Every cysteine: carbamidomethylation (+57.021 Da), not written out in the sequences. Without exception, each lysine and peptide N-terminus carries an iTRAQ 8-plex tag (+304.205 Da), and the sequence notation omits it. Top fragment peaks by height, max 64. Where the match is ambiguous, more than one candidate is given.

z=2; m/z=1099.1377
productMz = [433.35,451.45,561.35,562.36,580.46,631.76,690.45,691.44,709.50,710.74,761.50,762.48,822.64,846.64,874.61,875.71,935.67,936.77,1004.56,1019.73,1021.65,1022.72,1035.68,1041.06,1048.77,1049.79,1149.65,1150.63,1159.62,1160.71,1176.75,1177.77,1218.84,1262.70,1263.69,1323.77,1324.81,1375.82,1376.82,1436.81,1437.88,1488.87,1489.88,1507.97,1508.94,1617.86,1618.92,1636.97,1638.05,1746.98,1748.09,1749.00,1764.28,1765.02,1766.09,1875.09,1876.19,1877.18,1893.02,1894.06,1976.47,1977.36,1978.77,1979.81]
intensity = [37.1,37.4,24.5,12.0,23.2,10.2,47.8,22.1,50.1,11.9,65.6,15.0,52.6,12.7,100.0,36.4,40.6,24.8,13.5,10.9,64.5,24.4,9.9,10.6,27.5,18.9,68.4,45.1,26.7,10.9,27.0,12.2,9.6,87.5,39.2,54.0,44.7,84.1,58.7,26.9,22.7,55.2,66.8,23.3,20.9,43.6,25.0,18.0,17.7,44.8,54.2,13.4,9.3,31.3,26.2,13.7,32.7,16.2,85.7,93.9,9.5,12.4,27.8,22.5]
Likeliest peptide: QQEALFQLLIEEK
Conf.: very high
Modified residues: only the fixed ones
Elemental formula: C86[13C]14H165N23[15N]2O29
Calculated mass: 2196.2615 Da
Share of listed intensity explained: 77%
From protein: inositol-1,4-bisphosphate 1-phosphatase (Inpp1, A0ABK0LV86)
Residues: 71-83
Observed mass: 2196.261 Da
Order not fixed by the main ion series: none
Assignments: 433.35 is b1 | 451.45 is y1 | 561.35 is b2 | 562.36 is b2+i | 580.46 is y2 | 690.45 is b3 | 709.50 is y3 | 761.50 is b4 | 762.48 is b4+i | 822.64 is y4 | 846.64 is a5 | 874.61 is b5 | 875.71 is b5+i | 935.67 is y5 | 936.77 is y5+i | 1004.56 is b6-NH3 | 1021.65 is b6 | 1022.72 is b6+i | 1048.77 is y6 | 1049.79 is y6+i | 1149.65 is b7 | 1150.63 is b7+i | 1176.75 is y7 | 1177.77 is y7+i | 1262.70 is b8 | 1263.69 is b8+i | 1323.77 is y8 | 1324.81 is y8+i | 1375.82 is b9 | 1376.82 is b9+i | 1436.81 is y9 | 1437.88 is y9+i | 1488.87 is b10 | 1507.97 is y10 | 1508.94 is y10+i | 1617.86 is b11 | 1618.92 is b11+i | 1636.97 is y11 | 1638.05 is y11+i | 1746.98 is b12 | 1748.09 is y12-NH3 | 1749.00 is y12-NH3+i | 1765.02 is y12 | 1766.09 is y12+i

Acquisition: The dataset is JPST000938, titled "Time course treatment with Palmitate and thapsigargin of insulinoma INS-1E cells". Sample origin: Rattus rattus. Recorded for this sample: material: INS-1E insulinoma cells; strain: INS-1E. Proteolysis was carried out with trypsin. Acquisition details: instrument LTQ Orbitrap Velos, fragmentation CID. Fragment m/z values are accurate only to about 0.5.